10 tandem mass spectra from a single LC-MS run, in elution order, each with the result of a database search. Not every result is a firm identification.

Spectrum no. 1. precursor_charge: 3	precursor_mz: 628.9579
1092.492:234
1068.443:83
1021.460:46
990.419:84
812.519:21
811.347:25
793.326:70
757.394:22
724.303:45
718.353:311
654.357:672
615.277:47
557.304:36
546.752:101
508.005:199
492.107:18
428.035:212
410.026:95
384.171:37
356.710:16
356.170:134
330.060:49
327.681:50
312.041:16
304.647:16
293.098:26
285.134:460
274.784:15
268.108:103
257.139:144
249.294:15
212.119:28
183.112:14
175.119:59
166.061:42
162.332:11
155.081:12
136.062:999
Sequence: M(ox)VHPDQSEQVPGM(ox)IER
Probability correct: 90%
Other possibilities: n/a
Identified fragments: y6-CH4SO (654.357), y6 (718.353), a3 (356.170), b9 (1068.443), b7-H2O (793.326), y1 (175.119), b6 (724.303), b3 (384.171), y5-CH4SO (557.304), b7 (811.347), b2-CH4SO (183.112)

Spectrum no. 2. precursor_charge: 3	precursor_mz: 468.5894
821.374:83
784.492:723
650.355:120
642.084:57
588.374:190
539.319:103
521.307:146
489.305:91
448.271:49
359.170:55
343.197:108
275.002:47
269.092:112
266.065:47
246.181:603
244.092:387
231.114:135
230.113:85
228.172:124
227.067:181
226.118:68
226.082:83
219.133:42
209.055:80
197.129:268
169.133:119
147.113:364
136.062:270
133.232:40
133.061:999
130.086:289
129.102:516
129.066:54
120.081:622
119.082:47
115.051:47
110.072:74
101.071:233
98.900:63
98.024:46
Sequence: DQFTQPVVKDVK
Probability correct: 99%
Other possibilities: n/a
Identified fragments: y7 (784.492), F immonium (120.081), y2 (246.181), y1-H2O (129.102), b2 (244.092), y1 (147.113), y1-NH3 (130.086), internal-PV (197.129), Q immonium (101.071), y5 (588.374), b2-NH3 (227.067), y2-H2O (228.172), internal-PV-CO (169.133), y3-H2O (343.197), internal-PVVKD (539.319), y4 (489.305), internal-TQ (230.113), b2-H2O (226.082), internal-QP (226.118), y8-NH3++ (448.271)

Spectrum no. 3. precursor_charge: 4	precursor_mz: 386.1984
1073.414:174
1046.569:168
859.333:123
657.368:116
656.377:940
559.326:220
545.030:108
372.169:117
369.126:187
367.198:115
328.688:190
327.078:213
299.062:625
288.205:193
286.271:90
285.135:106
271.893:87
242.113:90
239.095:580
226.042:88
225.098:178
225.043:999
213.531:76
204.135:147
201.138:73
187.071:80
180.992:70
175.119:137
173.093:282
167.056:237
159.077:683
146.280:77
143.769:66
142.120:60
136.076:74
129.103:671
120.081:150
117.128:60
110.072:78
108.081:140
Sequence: DAAESHFKPGDVLR
Probability correct: 90%
Other possibilities: n/a
Identified fragments: y6 (656.377), a2 (159.077), y5 (559.326), y2 (288.205), y6++ (328.688), F immonium (120.081), y1 (175.119), internal-SHF (372.169), b2 (187.071), H immonium (110.072)

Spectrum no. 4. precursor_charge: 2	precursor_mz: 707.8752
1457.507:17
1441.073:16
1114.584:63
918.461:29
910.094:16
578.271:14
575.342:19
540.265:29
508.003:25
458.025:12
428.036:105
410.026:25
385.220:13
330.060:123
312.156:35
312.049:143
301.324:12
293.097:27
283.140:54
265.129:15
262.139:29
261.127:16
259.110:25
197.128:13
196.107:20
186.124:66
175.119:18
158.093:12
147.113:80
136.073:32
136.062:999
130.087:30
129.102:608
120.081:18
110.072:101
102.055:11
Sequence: DGKPVDVEVTLDK
Probability correct: 90%
Other possibilities: n/a
Identified fragments: y1-H2O (129.102), y1 (147.113), y10 (1114.584), b3-H2O (283.140), y1-NH3 (130.087), y8 (918.461), y2 (262.139), y5 (575.342), E immonium (102.055)

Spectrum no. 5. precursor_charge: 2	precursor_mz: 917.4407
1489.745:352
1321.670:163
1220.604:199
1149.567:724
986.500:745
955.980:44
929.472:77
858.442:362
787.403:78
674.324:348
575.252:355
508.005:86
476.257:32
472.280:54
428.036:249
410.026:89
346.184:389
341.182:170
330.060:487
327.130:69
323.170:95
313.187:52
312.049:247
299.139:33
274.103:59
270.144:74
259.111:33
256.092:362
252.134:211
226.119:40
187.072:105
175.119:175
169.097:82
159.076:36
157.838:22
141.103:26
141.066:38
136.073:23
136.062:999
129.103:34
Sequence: GESAPATAYGAAIVGGDNGR
Probability correct: 99%
Other possibilities: n/a
Identified fragments: y11 (986.500), y12 (1149.567), y3 (346.184), b3-H2O (256.092), y9 (858.442), y6 (575.252), y16 (1489.745), y7 (674.324), internal-PAT-H2O (252.134), y13 (1220.604), y1 (175.119), internal-APAT (341.182), y14 (1321.670), b2 (187.072), internal-AP (169.097), y8 (787.403), y10 (929.472), internal-PAT (270.144), b4-H2O (327.130), b3 (274.103), internal-GAAI (313.187), a2 (159.076), internal-AP-CO (141.103), Y immonium (136.073)

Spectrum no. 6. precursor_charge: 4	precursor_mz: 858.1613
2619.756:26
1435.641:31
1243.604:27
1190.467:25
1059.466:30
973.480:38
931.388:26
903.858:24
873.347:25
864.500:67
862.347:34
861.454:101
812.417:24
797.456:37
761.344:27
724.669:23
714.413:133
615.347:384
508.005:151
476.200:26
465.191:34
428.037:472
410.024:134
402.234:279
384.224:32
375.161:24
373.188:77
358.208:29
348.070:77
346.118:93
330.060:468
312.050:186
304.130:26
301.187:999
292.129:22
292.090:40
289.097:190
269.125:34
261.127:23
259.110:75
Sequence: VIC(cam)QGFTGSQGTFHSEQAIAYGTQM(ox)VGGVTPGK
Probability correct: 60%
Other possibilities: something unlisted (40%)
Identified fragments: y3 (301.187), y7 (615.347), y4 (402.234), internal-C(cam)Q (289.097), y8 (714.413), y9 (861.454), internal-C(cam)QG (346.118), b3 (373.188), y9-CH4SO (797.456), y4-H2O (384.224), internal-M(ox)VG (304.130), internal-AYG (292.129)

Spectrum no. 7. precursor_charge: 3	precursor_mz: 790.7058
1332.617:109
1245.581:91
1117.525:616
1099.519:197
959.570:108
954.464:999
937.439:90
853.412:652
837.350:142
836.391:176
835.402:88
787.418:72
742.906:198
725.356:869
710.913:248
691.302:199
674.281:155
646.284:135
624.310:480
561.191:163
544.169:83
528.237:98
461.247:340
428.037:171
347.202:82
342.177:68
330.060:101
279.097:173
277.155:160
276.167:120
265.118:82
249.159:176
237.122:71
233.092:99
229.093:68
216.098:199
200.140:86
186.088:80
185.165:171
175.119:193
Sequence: YDANNIYLASQYTQTYNATR
Probability correct: 99%
Other possibilities: n/a
Identified fragments: y8 (954.464), y6 (725.356), y7 (853.412), y9 (1117.525), y5 (624.310), y4 (461.247), internal-SQ (216.098), b6 (691.302), y9-H2O (1099.519), y1 (175.119), internal-IY-CO (249.159), y7-NH3 (836.391), b2 (279.097), b5-NH3 (561.191), internal-IY (277.155), b6-NH3 (674.281), y2 (276.167), y11 (1332.617), y10 (1245.581), y8-NH3 (937.439), y7-H2O (835.402), internal-YT (265.118), y3 (347.202), internal-AN (186.088), internal-YT-CO (237.122), internal-NN (229.093), internal-NNI (342.177)

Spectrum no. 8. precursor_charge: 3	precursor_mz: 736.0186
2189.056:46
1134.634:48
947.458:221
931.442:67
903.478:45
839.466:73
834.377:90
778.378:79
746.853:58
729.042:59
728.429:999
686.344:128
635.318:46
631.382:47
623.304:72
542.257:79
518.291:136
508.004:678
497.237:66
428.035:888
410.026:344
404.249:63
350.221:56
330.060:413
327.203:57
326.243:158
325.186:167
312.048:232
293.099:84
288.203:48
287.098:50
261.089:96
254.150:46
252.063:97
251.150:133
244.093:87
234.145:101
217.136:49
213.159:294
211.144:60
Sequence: NAGDAIMEVYDGNQPINVASK
Probability correct: 90%
Other possibilities: n/a
Identified fragments: y7 (728.429), internal-PIN (325.186), y5 (518.291), y2 (234.145), internal-AGD (244.093), b6 (542.257), y8-NH3 (839.466), y4 (404.249), internal-INV (327.203), internal-DGN (287.098), y6 (631.382)

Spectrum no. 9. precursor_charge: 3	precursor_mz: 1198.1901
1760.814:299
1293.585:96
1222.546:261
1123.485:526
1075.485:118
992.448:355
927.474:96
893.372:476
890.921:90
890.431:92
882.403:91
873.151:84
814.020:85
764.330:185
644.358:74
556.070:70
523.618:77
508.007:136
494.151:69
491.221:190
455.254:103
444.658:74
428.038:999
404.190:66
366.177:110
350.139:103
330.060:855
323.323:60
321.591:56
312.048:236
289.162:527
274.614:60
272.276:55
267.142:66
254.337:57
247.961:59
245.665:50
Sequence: GVGGDEDANM(ox)ETIIYEGYGPGGTAVMVEC(cam)LSDNR
Probability correct: 90%
Other possibilities: n/a
Identified fragments: y2 (289.162), y9 (1123.485), y7 (893.372), y8 (992.448), y10 (1222.546), y4 (491.221), y6 (764.330), y11 (1293.585), y3 (404.190)

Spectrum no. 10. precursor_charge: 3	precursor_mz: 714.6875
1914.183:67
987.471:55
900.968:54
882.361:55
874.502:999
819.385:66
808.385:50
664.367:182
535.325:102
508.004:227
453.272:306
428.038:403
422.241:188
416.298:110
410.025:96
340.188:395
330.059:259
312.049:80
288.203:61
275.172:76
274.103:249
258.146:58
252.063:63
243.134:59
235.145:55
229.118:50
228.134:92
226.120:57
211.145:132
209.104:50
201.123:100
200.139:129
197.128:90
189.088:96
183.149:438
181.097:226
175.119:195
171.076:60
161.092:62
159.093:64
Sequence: SGELDM(ox)TYNQLPIELFQK
Probability correct: 90%
Other possibilities: n/a
Identified fragments: y7 (874.502), internal-PIE (340.188), internal-LPIE (453.272), b3 (274.103), y3 (422.241), y5 (664.367), y4 (535.325), y2 (275.172), y2-NH3 (258.146)

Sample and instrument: Enzymatic digestion was performed using trypsin.